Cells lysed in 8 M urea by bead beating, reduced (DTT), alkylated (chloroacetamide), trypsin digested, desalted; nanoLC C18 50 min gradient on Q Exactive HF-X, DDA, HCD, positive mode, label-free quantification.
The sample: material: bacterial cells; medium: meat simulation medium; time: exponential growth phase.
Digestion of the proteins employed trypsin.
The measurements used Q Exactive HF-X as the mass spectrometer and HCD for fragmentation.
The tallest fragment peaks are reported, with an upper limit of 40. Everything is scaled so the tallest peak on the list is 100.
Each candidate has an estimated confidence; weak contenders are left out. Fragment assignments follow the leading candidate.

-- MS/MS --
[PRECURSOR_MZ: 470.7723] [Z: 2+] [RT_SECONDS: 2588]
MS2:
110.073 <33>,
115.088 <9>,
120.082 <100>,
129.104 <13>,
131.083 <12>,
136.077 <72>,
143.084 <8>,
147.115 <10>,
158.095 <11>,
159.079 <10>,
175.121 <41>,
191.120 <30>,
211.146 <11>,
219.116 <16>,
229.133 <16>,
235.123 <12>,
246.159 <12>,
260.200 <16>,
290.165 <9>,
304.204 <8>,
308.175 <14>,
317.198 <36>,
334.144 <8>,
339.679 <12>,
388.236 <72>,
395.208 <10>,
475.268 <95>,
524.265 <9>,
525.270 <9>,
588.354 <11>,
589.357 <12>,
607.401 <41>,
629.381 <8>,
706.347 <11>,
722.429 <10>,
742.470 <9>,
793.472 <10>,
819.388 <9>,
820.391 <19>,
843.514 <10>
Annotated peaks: 120.082 imm F, 388.236 y7-H2O++, 607.401 y5, 110.073 imm H, 191.120 a2, 219.116 b2, 260.200 y2, 129.104 y1-H2O, 147.115 y1, 722.429 y6, 793.472 y7, 304.204 y5++, 334.144 b3
ID: FADPHLLK (prob. 0.98)
Mods: none
Molecular formula: C45H69N11O11
Calculated mass: 939.5178 Da
Backbone bonds with an ion: 5 of 7
From protein: Small ribosomal subunit protein uS19 (rpsS, A0AB35FZX3)
Location: 10-17
Organism: Leuconostoc gelidum
Precursor neutral mass: 939.530 Da
Peptide ends: one end was not made by the enzyme